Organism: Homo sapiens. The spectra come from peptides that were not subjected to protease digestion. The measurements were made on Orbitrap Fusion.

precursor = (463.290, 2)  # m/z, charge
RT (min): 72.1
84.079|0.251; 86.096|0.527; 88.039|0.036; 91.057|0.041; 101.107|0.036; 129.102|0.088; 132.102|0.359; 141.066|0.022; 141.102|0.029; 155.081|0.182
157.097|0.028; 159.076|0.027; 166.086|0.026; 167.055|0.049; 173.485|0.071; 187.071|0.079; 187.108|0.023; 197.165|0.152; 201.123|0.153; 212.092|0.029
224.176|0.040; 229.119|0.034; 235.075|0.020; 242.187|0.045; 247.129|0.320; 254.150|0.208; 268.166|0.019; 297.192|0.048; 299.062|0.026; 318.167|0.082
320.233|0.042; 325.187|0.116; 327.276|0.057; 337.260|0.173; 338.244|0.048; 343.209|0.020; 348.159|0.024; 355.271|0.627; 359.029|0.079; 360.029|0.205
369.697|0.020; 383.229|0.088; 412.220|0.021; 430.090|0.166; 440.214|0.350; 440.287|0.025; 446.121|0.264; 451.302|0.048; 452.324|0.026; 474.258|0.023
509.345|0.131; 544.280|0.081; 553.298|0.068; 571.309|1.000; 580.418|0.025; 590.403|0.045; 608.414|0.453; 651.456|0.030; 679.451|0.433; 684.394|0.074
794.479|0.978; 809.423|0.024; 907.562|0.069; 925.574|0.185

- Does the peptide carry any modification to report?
  No reportable modification.

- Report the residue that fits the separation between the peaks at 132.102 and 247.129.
  Subtraction gives 115.027, which matches the residue mass of aspartate (D) (115.027).

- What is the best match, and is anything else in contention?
    KLLPGVADI [0.99]

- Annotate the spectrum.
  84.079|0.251 [unassigned]; 86.096|0.527 [immonium L/I]; 88.039|0.036 [immonium D]; 91.057|0.041 [unassigned]; 101.107|0.036 [a1]; 129.102|0.088 [int(GV-CO)]; 132.102|0.359 [y1]; 141.066|0.022 [unassigned]; 141.102|0.029 [unassigned]; 155.081|0.182 [int(PG)]
157.097|0.028 [int(GV)]; 159.076|0.027 [int(AD-CO)]; 166.086|0.026 [unassigned]; 167.055|0.049 [unassigned]; 173.485|0.071 [unassigned]; 187.071|0.079 [int(AD)]; 187.108|0.023 [unassigned]; 197.165|0.152 [unassigned]; 201.123|0.153 [unassigned]; 212.092|0.029 [unassigned]
224.176|0.040 [b2-H2O]; 229.119|0.034 [y2-H2O]; 235.075|0.020 [unassigned]; 242.187|0.045 [b2]; 247.129|0.320 [y2]; 254.150|0.208 [int(PGV)]; 268.166|0.019 [int(LPG)]; 297.192|0.048 [unassigned]; 299.062|0.026 [unassigned]; 318.167|0.082 [y3]
320.233|0.042 [unassigned]; 325.187|0.116 [int(PGVA)]; 327.276|0.057 [a3]; 337.260|0.173 [b3-H2O]; 338.244|0.048 [b3-NH3]; 343.209|0.020 [unassigned]; 348.159|0.024 [unassigned]; 355.271|0.627 [b3]; 359.029|0.079 [unassigned]; 360.029|0.205 [unassigned]
369.697|0.020 [unassigned]; 383.229|0.088 [unassigned]; 412.220|0.021 [unassigned]; 430.090|0.166 [unassigned]; 440.214|0.350 [int(PGVAD)]; 440.287|0.025 [unassigned]; 446.121|0.264 [unassigned]; 451.302|0.048 [unassigned]; 452.324|0.026 [b4]; 474.258|0.023 [y5]
509.345|0.131 [b5]; 544.280|0.081 [unassigned]; 553.298|0.068 [y6-H2O]; 571.309|1.000 [y6]; 580.418|0.025 [a6]; 590.403|0.045 [b6-H2O]; 608.414|0.453 [b6]; 651.456|0.030 [a7]; 679.451|0.433 [b7]; 684.394|0.074 [y7]
794.479|0.978 [b8]; 809.423|0.024 [unassigned]; 907.562|0.069 [unassigned]; 925.574|0.185 [parent]

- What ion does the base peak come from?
  mz=571.309; ion=y6; description=the last 6 residues (PGVADI), charge 1+

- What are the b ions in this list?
  b2, b3, b4, b5, b6, b7 and b8.

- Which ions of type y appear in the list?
  y1, y2, y3, y5, y6 and y7.

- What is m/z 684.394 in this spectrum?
  It is y7 at m/z 684.394: the last 7 residues (LPGVADI), charge 1+.